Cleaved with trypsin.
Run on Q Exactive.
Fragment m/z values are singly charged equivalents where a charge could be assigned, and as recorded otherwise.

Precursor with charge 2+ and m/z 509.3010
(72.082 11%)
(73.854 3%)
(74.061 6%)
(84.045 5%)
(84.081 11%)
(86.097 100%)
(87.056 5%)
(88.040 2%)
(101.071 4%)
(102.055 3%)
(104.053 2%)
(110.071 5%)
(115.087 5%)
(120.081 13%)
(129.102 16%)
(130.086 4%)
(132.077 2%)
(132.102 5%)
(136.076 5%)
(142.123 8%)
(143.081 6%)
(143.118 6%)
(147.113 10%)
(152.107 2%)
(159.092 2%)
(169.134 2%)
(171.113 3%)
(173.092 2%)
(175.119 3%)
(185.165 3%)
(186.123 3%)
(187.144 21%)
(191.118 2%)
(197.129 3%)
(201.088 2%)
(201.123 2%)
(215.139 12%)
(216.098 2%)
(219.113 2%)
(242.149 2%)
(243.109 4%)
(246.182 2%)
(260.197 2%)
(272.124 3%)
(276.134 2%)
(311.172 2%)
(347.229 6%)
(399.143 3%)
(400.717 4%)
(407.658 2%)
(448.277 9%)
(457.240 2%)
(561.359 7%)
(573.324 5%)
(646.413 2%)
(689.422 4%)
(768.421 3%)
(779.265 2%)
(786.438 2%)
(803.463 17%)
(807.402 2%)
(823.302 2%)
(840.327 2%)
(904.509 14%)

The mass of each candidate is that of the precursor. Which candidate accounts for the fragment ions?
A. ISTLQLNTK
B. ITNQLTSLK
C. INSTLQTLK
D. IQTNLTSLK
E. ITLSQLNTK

Pick B, ITNQLTSLK.

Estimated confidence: 99%
Ion assignments: {"147.113": "y1", "260.197": "y2", "347.229": "y3", "448.277": "y4", "561.359": "y5", "689.422": "y6", "803.463": "y7", "904.509": "y8", "215.139": "b2", "457.240": "b4", "129.102": "y1-H2O", "130.086": "y1-NH3", "786.438": "y7-NH3", "197.129": "b2-H2O", "311.172": "b3-H2O", "187.144": "a2", "201.123": "SL internal", "216.098": "TN internal", "242.149": "QL internal", "243.109": "NQ internal", "74.061": "imm T", "84.045": "imm Q-NH3", "84.081": "imm K-NH3", "86.097": "imm L/I", "87.056": "imm N", "101.071": "imm Q"}